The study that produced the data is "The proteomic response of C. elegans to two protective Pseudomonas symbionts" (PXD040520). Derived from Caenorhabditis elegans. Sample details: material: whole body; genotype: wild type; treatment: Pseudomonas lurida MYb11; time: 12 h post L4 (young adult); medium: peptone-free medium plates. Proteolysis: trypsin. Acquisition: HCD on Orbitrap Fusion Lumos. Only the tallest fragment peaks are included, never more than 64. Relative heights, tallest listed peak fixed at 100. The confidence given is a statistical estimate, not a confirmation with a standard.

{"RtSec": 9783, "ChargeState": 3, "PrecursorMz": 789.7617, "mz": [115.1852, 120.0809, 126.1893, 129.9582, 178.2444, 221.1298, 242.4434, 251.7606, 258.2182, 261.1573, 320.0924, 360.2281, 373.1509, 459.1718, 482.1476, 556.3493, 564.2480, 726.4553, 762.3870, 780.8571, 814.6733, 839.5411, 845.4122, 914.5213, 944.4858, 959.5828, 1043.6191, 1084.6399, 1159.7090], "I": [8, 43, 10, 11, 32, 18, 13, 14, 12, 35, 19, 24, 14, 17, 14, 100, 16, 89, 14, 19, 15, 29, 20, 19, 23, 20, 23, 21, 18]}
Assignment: ASFSGNVVTVFGASGFLGLPVVNK, 90%
Modified residues: none; Formula: C110H171N27O31; Theoretical neutral mass: 2366.2634 Da; Error: -0.1 ppm; Explained intensity: 59%; Bonds covered: 8 of 23; From protein: NADH dehydrogenase [ubiquinone] 1 alpha subcomplex subunit 9, mitochondrial (nduf-9, Q9N3H3); Species: Caenorhabditis elegans; Residues the ladder does not order: A1-N6, T9-S14, G15-F16, G18-L19, P20-V21, N23-K24
Peak labels: 120.0809 -> imm(F); 261.1573 -> y2; 360.2281 -> y3; 556.3493 -> y5; 564.2480 -> b6; 726.4553 -> y7; 762.3870 -> b8; 839.5411 -> y8; 845.4122 -> b9-H2O; 944.4858 -> b10-H2O; 1043.6191 -> y10